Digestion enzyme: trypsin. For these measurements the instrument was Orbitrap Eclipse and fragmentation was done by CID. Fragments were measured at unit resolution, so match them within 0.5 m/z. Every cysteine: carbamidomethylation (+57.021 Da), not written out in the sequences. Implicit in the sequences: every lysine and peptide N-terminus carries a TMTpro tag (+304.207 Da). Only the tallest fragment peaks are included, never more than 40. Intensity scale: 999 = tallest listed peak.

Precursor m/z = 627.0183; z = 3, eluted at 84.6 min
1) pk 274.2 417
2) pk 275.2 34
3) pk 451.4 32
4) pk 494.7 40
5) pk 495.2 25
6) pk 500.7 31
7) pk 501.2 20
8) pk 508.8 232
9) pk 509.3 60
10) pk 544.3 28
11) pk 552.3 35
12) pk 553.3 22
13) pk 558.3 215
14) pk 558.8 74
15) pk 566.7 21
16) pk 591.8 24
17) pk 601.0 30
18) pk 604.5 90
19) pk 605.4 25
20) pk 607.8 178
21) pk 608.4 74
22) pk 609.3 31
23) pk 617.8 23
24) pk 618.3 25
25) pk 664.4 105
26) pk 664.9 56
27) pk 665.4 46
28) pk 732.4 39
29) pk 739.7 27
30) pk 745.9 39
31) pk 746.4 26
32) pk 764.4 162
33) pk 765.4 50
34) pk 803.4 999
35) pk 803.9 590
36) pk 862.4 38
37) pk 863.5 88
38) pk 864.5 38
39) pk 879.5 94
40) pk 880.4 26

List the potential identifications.
LADQFHVVLYDVR - 0.99

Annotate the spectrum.
y2 (274.2), b6^2 (508.8), y4 (552.3), b7^2 (558.3), b3 (604.5), b3+i (605.4), b8^2 (607.8), b9^2 (664.4), b4 (732.4), b10^2 (745.9), y6 (764.4), y6+i (765.4), b11^2 (803.4), b5-17 (862.4), y7 (863.5), y7+i (864.5), b5 (879.5), b5+i (880.4)